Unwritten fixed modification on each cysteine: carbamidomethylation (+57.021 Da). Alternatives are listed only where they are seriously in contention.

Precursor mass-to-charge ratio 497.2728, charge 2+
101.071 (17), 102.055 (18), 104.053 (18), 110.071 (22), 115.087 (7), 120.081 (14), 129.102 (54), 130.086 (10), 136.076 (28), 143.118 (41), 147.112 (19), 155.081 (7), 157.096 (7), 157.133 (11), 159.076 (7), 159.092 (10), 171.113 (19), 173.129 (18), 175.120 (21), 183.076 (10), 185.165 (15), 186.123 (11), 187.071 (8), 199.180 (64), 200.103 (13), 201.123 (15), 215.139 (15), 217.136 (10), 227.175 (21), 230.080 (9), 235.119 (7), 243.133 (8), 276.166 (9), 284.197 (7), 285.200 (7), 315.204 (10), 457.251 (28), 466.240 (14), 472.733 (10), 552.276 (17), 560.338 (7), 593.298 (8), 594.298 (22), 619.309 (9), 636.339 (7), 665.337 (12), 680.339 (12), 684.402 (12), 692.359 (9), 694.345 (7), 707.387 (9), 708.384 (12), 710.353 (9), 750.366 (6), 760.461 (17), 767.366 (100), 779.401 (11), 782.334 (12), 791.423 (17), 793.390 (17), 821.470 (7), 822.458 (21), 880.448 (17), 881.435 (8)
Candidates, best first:
* LLSQFETR (0.99)
Theoretical neutral mass: 992.5291 Da; Precursor mass error: +2.0 ppm; Explained intensity: 30%; Bond coverage: 6 of 7; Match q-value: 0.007; Precursor neutral mass: 992.531 Da; Residues whose order the peaks leave open: F5-E6
Identified fragments:
101.071 → immonium Q
102.055 → immonium E
120.081 → immonium F
175.120 → y1
199.180 → a2
227.175 → b2
276.166 → y2
552.276 → y4
680.339 → y5
767.366 → y6
880.448 → y7
Probably co-isolated: IEEGLGPQAQYAGR [z=3] - b2 243.133, y4 466.240, y5 594.298, y6 665.337, y7 793.390

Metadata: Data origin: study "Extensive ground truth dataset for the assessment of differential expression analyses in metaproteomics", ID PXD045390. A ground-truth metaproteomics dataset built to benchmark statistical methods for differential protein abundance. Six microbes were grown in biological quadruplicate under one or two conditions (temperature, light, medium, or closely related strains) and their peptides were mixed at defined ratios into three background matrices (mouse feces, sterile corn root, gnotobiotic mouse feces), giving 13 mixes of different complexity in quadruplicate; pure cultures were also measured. The proteins had been digested by trypsin. The fragmentation method was HCD, and the measurements were made on Orbitrap Exploris 480.